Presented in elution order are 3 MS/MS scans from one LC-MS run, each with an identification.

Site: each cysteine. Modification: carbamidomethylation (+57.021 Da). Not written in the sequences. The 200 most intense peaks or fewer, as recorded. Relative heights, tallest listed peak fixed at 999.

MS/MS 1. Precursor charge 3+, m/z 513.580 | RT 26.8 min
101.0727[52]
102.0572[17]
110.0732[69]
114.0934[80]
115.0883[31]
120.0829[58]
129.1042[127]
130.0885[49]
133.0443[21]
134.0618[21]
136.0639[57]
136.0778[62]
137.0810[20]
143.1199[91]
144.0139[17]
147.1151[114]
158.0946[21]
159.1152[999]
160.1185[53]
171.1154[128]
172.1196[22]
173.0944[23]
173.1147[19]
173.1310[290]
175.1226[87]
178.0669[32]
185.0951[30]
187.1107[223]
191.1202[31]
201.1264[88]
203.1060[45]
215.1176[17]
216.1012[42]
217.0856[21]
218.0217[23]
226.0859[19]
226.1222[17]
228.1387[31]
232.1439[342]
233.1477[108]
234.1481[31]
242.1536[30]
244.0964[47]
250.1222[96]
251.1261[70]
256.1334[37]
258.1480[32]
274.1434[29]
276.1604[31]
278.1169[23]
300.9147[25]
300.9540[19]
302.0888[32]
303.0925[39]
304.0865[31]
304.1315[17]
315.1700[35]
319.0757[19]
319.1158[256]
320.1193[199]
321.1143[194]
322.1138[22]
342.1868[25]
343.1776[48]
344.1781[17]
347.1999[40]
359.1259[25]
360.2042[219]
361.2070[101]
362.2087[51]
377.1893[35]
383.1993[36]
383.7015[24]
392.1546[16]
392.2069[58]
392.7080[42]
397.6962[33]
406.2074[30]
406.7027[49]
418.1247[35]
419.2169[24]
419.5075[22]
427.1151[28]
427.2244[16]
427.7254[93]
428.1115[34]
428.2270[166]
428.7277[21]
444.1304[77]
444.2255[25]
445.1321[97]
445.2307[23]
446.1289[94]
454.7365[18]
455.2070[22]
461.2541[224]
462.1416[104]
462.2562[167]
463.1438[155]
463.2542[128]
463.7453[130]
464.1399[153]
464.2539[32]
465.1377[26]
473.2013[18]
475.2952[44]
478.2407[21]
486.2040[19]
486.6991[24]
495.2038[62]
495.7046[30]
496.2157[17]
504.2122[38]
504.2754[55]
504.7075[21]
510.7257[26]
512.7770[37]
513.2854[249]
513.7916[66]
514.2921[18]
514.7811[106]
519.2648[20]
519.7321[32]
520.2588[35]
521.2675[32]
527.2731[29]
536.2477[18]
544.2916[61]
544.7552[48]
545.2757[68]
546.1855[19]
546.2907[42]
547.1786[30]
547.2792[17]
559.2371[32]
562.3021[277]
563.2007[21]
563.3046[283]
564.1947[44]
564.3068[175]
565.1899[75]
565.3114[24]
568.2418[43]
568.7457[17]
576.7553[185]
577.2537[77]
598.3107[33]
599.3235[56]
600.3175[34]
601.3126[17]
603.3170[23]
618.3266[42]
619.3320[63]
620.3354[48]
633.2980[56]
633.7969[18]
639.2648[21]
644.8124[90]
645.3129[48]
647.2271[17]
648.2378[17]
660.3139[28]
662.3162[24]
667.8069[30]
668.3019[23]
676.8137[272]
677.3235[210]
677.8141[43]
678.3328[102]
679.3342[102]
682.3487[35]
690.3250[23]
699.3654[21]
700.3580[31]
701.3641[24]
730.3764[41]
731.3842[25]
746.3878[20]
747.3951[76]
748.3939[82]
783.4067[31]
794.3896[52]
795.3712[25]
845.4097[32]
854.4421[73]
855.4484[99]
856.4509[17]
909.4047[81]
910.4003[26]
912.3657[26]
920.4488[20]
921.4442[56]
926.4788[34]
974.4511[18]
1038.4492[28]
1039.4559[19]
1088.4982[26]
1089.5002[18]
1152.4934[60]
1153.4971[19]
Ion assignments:
147.12 → y1 +K
276.16 → y2 +E
347.20 → y3 +A
475.30 → y4 +K
794.39 → y7 +GM[Oxidation]D
397.70 → y7^2
909.40 → y8 +D
455.21 → y8^2
1038.45 → y9 +E
519.73 → y9^2
1152.49 → y10 +N
576.76 → y10^2
633.30 → y11^2 +L
676.81 → y12^2 +S
187.11 → b2 +SV
274.14 → b3 +S
129.10 → y1-H2O
130.09 → y1-NH3
258.15 → y2-H2O
845.41 → y8-CH4SO
510.73 → y9-H2O^2
1088.50 → y10-CH4SO
544.76 → y10-CH4SO^2
568.24 → y10-NH3^2
644.81 → y12-CH4SO^2
667.81 → y12-H2O^2
256.13 → b3-H2O
159.12 → a2
315.17 → int. SLN
359.13 → int. NED
102.06 → Imm-E
160.12 → a2+i
568.75 → y10-NH3^2+i
577.25 → y10^2+i
633.80 → y11^2+i
645.31 → y12-CH4SO^2+i
910.40 → y8+i
1039.46 → y9+i
1089.50 → y10-CH4SO+i
1153.50 → y10+i
Ranked matches:
1. SVSLNEDGM[Oxidation]DKAEK (0.99)
Modified residues: oxidation on M9
Elemental formula: C61H103N17O27S
Cleavages seen: 10 of 13

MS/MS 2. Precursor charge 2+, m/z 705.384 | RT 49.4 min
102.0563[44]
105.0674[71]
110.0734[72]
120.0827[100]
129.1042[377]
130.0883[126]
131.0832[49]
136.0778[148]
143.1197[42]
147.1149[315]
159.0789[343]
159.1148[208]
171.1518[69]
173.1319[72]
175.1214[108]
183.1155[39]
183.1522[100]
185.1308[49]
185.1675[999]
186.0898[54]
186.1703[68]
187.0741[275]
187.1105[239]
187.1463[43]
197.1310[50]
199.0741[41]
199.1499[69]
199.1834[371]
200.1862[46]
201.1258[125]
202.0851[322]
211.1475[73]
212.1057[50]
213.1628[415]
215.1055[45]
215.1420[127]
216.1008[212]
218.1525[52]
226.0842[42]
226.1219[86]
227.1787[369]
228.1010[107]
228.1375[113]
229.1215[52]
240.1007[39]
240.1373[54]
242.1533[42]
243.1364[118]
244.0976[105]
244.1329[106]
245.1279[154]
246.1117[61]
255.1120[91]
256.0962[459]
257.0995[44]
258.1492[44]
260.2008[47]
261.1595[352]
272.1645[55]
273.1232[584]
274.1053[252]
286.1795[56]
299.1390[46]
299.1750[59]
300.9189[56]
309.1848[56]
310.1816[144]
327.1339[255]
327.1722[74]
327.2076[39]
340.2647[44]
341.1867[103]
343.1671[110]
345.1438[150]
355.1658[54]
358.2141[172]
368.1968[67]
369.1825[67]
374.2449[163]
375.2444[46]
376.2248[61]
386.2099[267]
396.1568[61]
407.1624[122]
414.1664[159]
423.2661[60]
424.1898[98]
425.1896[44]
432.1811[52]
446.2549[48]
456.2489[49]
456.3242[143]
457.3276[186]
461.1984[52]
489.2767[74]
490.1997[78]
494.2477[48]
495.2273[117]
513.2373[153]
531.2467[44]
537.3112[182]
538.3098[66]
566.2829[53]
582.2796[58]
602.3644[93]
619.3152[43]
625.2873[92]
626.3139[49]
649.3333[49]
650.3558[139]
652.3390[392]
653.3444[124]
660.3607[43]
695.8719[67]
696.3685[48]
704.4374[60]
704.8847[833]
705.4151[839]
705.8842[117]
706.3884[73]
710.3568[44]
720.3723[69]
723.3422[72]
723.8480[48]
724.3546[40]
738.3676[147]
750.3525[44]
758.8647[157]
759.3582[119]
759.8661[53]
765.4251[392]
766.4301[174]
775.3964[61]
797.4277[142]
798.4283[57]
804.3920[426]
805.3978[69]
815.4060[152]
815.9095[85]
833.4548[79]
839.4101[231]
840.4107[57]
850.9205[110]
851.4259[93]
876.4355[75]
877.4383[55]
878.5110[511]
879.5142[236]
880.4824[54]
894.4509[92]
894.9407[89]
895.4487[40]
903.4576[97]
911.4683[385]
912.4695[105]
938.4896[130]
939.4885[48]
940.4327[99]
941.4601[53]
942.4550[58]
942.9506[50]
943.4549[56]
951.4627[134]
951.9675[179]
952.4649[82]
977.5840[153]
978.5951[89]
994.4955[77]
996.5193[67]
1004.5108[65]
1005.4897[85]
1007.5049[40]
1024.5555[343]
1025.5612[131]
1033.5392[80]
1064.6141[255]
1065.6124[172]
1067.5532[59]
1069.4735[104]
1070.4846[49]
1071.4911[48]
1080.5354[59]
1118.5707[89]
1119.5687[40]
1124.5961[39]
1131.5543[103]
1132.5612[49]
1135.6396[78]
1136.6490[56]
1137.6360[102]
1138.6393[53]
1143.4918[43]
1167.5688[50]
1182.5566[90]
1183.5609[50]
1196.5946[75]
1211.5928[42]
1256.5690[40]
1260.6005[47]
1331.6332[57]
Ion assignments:
175.12 → y1 +R
650.36 → y6
797.43 → y7 +F
911.47 → y8 +N
1024.56 → y9 +I
1137.64 → y10 +I
202.09 → b3 +SGG
273.12 → b4 +A
386.21 → b5 +I
358.21 → y3-NH3
894.45 → y8-NH3
255.11 → b4-H2O
368.20 → b5-H2O
245.13 → a4
120.08 → Imm-F
798.43 → y7+i
895.45 → y8-NH3+i
912.47 → y8+i
1025.56 → y9+i
1138.64 → y10+i
Ranked matches:
1. SGGAIINFSTSVTR (0.99)
Modified residues: none
Elemental formula: C60H100N18O21
Cleavages seen: 7 of 13
Likely co-fragmented peptide: SQEAYLAMELEK, charge 2, m/z 706.35; its peaks: y1 147.11, b2 216.10, b3 345.14, y5 649.33, y6 720.37, y7 833.45, y8 996.52, y9 1067.55

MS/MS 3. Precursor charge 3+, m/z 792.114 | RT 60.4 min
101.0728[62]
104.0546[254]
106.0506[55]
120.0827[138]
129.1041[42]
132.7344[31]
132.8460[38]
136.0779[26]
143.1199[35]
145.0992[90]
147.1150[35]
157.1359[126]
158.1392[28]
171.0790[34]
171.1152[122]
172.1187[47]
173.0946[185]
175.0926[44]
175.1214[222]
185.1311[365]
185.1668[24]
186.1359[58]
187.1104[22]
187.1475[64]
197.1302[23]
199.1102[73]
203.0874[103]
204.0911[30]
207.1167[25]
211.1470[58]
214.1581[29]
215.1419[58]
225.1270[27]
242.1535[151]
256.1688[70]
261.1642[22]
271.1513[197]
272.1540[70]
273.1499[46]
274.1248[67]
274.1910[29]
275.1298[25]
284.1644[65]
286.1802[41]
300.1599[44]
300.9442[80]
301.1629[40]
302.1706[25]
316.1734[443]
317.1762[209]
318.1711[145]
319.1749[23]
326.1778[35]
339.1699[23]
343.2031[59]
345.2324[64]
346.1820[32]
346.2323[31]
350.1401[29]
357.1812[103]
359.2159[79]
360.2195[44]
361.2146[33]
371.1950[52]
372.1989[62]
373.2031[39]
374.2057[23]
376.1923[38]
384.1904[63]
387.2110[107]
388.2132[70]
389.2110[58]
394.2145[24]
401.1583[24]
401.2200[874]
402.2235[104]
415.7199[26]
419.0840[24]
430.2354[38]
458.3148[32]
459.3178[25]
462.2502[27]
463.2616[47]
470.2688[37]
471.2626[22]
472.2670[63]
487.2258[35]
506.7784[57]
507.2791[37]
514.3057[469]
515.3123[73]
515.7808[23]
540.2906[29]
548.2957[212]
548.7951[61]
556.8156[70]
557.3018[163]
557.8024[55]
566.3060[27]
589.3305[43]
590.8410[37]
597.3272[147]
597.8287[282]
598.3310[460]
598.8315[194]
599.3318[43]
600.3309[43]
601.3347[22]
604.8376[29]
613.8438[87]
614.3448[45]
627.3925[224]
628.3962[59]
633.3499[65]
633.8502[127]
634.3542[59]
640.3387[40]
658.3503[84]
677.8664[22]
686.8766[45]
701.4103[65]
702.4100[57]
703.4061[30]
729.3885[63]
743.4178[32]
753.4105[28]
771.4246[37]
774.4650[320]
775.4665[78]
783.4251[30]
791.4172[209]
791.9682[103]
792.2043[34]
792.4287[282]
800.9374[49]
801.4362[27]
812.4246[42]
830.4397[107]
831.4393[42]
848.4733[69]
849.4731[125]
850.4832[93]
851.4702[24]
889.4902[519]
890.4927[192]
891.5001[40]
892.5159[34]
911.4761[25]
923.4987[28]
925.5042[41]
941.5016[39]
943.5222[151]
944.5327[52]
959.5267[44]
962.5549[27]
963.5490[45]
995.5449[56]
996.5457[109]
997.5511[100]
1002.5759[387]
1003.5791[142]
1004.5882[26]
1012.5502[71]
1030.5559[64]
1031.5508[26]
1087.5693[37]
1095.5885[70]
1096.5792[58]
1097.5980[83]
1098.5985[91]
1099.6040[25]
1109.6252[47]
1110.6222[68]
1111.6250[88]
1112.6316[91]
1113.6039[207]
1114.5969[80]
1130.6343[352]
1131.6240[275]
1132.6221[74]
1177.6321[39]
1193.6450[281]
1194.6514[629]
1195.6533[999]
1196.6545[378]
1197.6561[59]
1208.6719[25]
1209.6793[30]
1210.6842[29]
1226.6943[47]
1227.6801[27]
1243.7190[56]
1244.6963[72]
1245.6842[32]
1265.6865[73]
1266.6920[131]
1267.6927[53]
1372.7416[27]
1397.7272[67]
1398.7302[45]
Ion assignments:
175.12 → y1 +R
401.22 → y3 +PE
514.31 → y4 +L
627.39 → y5 +L
774.47 → y6 +F
889.49 → y7 +D
1002.58 → y8 +L
1130.63 → y9 +Q
1243.72 → y10 +I
173.09 → b2 +TA
286.18 → b3 +I
343.20 → b4 +G
729.39 → b7 +KEE
830.44 → b8 +T
415.72 → b8^2
943.52 → b9 +L
472.27 → b9^2
1030.56 → b10 +S
515.78 → b10^2
566.31 → b11^2 +T
1244.70 → b12 +I
1372.74 → b13 +Q
686.88 → b13^2
743.42 → b14^2 +L
800.94 → b15^2 +D
384.19 → y3-NH3
1112.63 → y9-H2O
1113.60 → y9-NH3
556.82 → y9-H2O^2
1226.69 → y10-NH3
812.42 → b8-H2O
925.50 → b9-H2O
463.26 → b9-H2O^2
1012.55 → b10-H2O
506.78 → b10-H2O^2
557.30 → b11-H2O^2
613.84 → b12-H2O^2
145.10 → a2
242.15 → int. AIG
357.18 → int. QLD
376.19 → int. LDF
430.24 → int. STIQ
470.27 → int. IQLD
101.07 → Imm-Q
120.08 → Imm-F
402.22 → y3+i
507.28 → b10-H2O^2+i
515.31 → y4+i
557.80 → b11-H2O^2+i
614.34 → b12-H2O^2+i
628.40 → y5+i
775.47 → y6+i
801.44 → b15^2+i
831.44 → b8+i
890.49 → y7+i
891.50 → y7+2i
944.53 → b9+i
1003.58 → y8+i
1004.59 → y8+2i
1031.55 → b10+i
Ranked matches:
1. TAIGKEETLSTIQLDFLLPER (0.99)
Modified residues: none
Elemental formula: C106H176N26O35
Cleavages seen: 16 of 20

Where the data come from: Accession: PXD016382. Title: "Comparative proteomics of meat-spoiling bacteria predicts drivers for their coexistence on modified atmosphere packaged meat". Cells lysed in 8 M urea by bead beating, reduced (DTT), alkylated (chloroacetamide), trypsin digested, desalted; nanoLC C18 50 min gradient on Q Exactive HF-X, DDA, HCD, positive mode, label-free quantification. The protease used was trypsin. Spectra were recorded on Q Exactive HF-X using HCD fragmentation.